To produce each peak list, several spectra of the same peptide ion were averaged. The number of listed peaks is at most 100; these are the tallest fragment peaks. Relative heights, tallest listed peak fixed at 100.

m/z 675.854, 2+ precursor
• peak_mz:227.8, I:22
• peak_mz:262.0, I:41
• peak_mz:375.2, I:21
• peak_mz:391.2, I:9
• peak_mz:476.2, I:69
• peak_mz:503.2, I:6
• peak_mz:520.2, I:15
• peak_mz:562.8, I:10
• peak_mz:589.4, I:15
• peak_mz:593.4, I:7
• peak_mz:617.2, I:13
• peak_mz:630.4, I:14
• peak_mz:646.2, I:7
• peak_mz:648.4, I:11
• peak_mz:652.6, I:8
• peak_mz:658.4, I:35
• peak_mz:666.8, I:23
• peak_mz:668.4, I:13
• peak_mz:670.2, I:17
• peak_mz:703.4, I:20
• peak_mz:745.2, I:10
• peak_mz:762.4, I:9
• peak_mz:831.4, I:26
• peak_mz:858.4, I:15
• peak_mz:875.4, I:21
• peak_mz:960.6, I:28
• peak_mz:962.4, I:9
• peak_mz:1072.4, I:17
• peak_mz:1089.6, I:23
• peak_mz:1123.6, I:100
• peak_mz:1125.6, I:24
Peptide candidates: {"VQYEQNITISR": "99%"}
Mods: none; Explained intensity: 75%; Residues whose order the peaks leave open: V1-Q2, S10-R11
Fragment matches: y2 (262.0); y3 (375.2); y4 (476.2); y5 (589.4); y6 (703.4); y7 (831.4); y8 (960.6); y9 (1123.6); b3 (391.2); b4 (520.2); b5 (648.4); b6 (762.4); b7 (875.4); b9 (1089.6); b4-NH3 (503.2); b5-H2O (630.4); b6-NH3 (745.2); b7-NH3 (858.4); b9-NH3 (1072.4); precursor-H2O^2 (666.8)

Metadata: Species of origin: Danio rerio. Fragmentation mode: CID. Fragment tolerance: 0.5 m/z.